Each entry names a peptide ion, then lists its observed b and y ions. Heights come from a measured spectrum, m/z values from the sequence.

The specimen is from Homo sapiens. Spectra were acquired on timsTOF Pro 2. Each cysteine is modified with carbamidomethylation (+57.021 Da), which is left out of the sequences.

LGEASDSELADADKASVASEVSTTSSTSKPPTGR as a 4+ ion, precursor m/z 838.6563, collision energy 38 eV
300.155 73 b3
333.188 55 y3
371.193 49 b4
430.241 42 y4
458.225 62 b5
527.294 100 y5
559.794 69 y11(2+)
573.251 24 b6
610.318 56 y12(2+)
653.833 45 y13(2+)
655.389 37 y6
660.284 45 b7
703.368 73 y14(2+)
737.339 45 b15(2+)
742.421 12 y7
767.889 76 y15(2+)
811.405 45 y16(2+)
843.468 11 y8
846.924 62 y17(2+)
909.424 37 b19(2+)
975.492 65 y20(2+)
1017.532 63 y10
1219.628 61 y12
1413.162 33 b29(2+)

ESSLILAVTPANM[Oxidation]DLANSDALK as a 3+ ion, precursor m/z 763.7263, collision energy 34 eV
417.198 53 b4
530.282 56 b5
533.293 53 y5
643.366 43 b6
647.336 100 y6
688.330 63 y13(2+)
714.403 43 b7
718.373 73 y7
738.854 81 y14(2+)
788.388 68 y15(2+)
813.472 52 b8
823.906 7 y16(2+)
831.457 72 y8
914.519 24 b9
936.990 70 y18(2+)
946.484 59 y9
1037.048 60 y20(2+)
1093.519 25 y10
1646.805 37 y16

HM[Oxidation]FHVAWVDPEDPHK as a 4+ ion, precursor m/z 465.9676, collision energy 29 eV
284.172 51 y2
285.102 40 b2
285.118 39 b4(2+)
334.652 39 b5(2+)
361.677 57 y6(2+)
381.224 43 y3
432.170 39 b3
463.211 38 b7(2+)
496.251 29 y4
512.745 43 b8(2+)
569.229 100 b4
570.258 27 b9(2+)
625.294 25 y5
668.297 65 b5
722.347 32 y6
739.334 81 b6
837.374 22 y7
925.414 19 b7
936.442 21 y8
1139.509 29 b9

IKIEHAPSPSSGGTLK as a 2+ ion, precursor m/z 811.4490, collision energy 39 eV
418.266 58 y4
475.287 58 y5
621.372 6 b5
692.409 77 b6
746.404 50 y8
876.494 100 b8
930.489 26 y10
1001.526 59 y11
1060.579 23 b10
1138.585 47 y12
1267.628 44 y13

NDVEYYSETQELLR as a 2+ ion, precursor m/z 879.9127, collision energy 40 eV
329.146 100 b3
458.188 86 b4
621.251 70 b5
759.436 53 y6
784.315 53 b6
888.479 13 y7
1138.574 52 y9

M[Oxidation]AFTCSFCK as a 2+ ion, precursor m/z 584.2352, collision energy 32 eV
219.080 58 b2
307.143 78 y2
366.148 90 b3
454.212 64 y3
467.196 94 b4
541.244 54 y4
627.227 39 b5
701.275 98 y5
802.322 46 y6
949.391 56 y7
1020.428 100 y8

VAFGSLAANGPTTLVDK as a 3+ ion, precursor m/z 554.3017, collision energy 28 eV
262.140 77 y2
415.735 51 y8(2+)
462.235 62 b5
474.292 51 y4
575.319 46 b6
575.340 80 y5
676.388 56 y6
717.393 35 b8
745.896 69 y15(2+)
773.440 100 y7
830.462 33 y8
944.505 37 y9
1086.579 72 y11

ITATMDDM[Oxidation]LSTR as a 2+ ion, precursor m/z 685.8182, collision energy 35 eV
363.199 69 y3
518.264 96 b5
633.291 48 b6
738.345 70 y6
853.372 100 y7
895.354 76 b8
984.412 52 y8
1085.460 55 y9
1156.497 99 y10
1257.545 77 y11

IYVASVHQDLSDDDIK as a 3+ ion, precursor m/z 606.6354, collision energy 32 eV
260.197 14 y2
277.155 28 b2
375.224 9 y3
376.223 12 b3
403.201 12 y7(2+)
447.260 9 b4
490.251 10 y4
507.256 4 b9(2+)
534.292 6 b5
593.273 31 y10(2+)
605.278 16 y5
607.314 5 b11(2+)
633.361 5 b6
642.807 7 y11(2+)
686.323 23 y12(2+)
692.310 15 y6
721.842 64 y13(2+)
722.341 42 b13(2+)
770.420 4 b7
771.376 100 y14(2+)
779.855 7 b14(2+)
805.394 7 y7
852.907 55 y15(2+)
920.421 13 y8
1013.505 6 b9
1048.479 16 y9
1126.589 3 b10
1185.538 7 y10
1284.607 4 y11
1371.639 4 y12
1442.676 5 y13
1558.702 4 b14

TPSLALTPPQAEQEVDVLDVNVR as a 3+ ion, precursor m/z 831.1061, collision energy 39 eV
399.224 37 b4
470.261 58 b5
487.299 29 y4
583.345 36 b6
602.326 38 y5
643.341 64 y11(2+)
684.393 100 b7
715.410 74 y6
781.445 49 b8
814.478 61 y7
904.463 53 y16(2+)
929.505 59 y8
954.987 44 y17(2+)
1006.557 28 b10
1028.573 43 y9
1157.616 50 y10
1285.675 46 y11
1334.695 47 b13
1414.717 29 y12

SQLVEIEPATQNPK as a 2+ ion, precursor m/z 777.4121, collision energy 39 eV
216.098 97 b2
329.182 69 b3
428.250 100 b4
486.267 27 y4
557.293 64 b5
658.352 41 y6
670.377 47 b6
755.405 77 y7
799.420 76 b7
884.447 52 y8
997.531 50 y9
1126.574 29 y10
1225.642 11 y11
1338.726 49 y12

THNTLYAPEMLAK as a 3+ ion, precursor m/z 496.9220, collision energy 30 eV
353.157 100 b3
454.204 89 b4
567.289 90 b5
591.317 74 y5
636.308 41 b11(2+)
688.370 77 y6
730.352 92 b6
759.407 56 y7
801.389 52 b7
922.470 82 y8

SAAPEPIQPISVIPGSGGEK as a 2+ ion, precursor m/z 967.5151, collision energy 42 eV
390.198 18 y4
456.209 74 b5
631.305 100 y7
666.346 53 b7
744.389 32 y8
794.404 35 b8
843.457 23 y9
930.489 24 y10
1004.541 57 b10
1043.573 38 y11
1140.626 41 y12
1268.684 27 y13
1303.726 28 b13
1381.769 53 y14
1478.821 34 y15
1544.832 20 b16